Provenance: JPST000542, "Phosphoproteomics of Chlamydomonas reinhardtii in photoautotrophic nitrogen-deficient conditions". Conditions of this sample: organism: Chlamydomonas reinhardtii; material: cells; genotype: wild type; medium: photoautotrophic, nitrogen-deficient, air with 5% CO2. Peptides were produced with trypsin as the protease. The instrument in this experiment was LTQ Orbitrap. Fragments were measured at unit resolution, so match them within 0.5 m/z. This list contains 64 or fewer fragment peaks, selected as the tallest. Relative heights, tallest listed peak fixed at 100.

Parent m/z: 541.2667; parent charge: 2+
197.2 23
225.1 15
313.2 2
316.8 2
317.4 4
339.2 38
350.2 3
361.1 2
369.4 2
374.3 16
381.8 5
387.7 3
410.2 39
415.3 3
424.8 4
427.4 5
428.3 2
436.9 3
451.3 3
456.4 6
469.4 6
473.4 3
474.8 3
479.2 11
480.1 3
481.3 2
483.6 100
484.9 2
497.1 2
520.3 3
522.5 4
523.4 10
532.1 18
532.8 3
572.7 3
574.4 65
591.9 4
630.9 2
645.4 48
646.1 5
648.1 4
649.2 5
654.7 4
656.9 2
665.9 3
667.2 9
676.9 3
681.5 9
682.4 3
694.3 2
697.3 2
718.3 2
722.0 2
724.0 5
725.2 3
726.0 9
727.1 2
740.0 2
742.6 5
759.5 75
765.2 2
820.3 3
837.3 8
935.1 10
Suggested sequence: [Acetyl]-S[Phospho]LNASLGGLK 99%
Chemical formula: C43H77N12O18P
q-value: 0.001
Order taken from the database: S1-L2, S5-L6, G7-K10
Fragment ions: y4+ (374.3), y6+ (574.4), y7+ (645.4), y8+ (759.5), b2-H3PO4+ (225.1), b3-H3PO4+ (339.2), b4-H3PO4+ (410.2), b5-H3PO4+ (497.1), b9-H3PO4+ (837.3), precursor-H2O++ (532.1)